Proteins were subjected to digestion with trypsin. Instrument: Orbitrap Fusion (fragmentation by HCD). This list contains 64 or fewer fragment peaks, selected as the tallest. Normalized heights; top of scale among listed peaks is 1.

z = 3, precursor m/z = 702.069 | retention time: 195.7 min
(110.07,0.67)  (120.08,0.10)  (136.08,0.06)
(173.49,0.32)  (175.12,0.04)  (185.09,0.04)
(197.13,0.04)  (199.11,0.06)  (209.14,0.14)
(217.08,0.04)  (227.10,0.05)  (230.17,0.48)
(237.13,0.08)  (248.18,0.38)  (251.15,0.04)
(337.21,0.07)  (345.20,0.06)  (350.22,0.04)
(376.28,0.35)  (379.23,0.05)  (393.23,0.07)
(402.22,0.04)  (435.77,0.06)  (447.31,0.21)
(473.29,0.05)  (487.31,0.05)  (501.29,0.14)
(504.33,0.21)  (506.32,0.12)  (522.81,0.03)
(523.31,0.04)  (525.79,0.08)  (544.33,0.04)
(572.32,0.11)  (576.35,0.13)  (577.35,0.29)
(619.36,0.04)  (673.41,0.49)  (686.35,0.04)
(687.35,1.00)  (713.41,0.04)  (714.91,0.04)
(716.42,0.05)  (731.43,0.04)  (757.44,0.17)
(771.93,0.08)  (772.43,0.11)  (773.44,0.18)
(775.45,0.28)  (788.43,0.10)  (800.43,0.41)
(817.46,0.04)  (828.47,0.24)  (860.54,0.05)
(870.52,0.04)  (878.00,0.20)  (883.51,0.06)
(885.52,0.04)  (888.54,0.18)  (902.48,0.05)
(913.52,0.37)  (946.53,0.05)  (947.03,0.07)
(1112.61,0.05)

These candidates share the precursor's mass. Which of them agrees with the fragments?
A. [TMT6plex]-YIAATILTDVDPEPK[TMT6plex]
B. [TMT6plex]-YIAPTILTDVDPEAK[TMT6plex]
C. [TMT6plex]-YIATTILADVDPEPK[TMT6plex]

(B)
b and y ions matched to peaks: 6 for A, 11 for B and 6 for C.

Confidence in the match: 0.99
Fragment ions:
- 673.41: y4
- 230.17: cleaved tag
- 376.28: y1
- 577.35: b3
- 775.45: b5
- 447.31: y2
- 888.54: b6
- 757.44: b5-H2O
- 576.35: y3
- 506.32: b2
- 788.43: y5
- 337.21: y4²⁺
- 393.23: b1
- 136.08: Y immonium
- 860.54: a6
- 870.52: b6-H2O